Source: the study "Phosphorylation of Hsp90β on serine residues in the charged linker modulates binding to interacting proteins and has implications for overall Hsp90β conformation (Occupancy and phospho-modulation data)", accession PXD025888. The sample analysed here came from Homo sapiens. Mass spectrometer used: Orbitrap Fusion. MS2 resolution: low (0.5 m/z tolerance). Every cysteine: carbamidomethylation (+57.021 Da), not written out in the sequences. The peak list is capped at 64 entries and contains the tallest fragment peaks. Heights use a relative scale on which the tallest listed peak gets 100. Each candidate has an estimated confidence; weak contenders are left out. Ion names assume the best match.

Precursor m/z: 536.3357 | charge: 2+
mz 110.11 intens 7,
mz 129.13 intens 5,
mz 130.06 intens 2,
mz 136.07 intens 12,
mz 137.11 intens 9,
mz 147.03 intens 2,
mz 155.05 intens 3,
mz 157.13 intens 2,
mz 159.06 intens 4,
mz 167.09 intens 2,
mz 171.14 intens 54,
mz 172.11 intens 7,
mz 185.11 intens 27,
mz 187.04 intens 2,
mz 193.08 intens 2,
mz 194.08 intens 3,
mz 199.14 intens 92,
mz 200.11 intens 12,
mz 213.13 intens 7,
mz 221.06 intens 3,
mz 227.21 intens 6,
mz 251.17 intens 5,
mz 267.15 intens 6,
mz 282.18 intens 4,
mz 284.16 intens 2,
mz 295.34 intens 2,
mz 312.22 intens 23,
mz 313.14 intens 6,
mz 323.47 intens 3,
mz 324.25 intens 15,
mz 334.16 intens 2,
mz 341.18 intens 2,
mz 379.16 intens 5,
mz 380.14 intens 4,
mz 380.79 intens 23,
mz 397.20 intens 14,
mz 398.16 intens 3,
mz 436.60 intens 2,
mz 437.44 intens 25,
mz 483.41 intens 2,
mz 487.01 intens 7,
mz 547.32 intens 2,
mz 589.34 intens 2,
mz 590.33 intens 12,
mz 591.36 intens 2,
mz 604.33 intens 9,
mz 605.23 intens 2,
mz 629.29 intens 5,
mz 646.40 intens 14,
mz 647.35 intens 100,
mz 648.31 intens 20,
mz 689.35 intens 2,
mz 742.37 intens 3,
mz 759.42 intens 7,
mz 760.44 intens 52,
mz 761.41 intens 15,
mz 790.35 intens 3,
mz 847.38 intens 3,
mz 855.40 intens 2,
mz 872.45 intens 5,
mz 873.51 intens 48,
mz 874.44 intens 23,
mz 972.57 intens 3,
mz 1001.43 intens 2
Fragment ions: 167.09: y1-H2O; 171.14: a2; 185.11: y1; 199.14: b2; 282.18: y2-H2O; 284.16: a3; 312.22: b3; 324.25: y6²⁺; 379.16: y3-H2O; 380.79: y7²⁺; 397.20: y3; 398.16: y3 iso1; 437.44: y8²⁺; 590.33: y5; 591.36: y5 iso1; 629.29: y6-H2O; 647.35: y6; 648.31: y6 iso1; 742.37: y7-H2O; 760.44: y7; 761.41: y7 iso1; 873.51: y8; 874.44: y8 iso1; 972.57: y9
Plausible peptides:
* VVLIGGK[Label:13C(6)15N(2)]PDR[Label:13C(6)15N(4)] 0.99
Modified residues: a heavy SILAC label on K7 and a heavy SILAC label on R10 | Share of listed intensity explained: 76% | Protein match: Heterogeneous nuclear ribonucleoprotein K (HNRNPK, P61978) | Residues: 192-201 | Neutral mass: 1070.657 Da | Order not shown by the fragments: G6-K7, P8-D9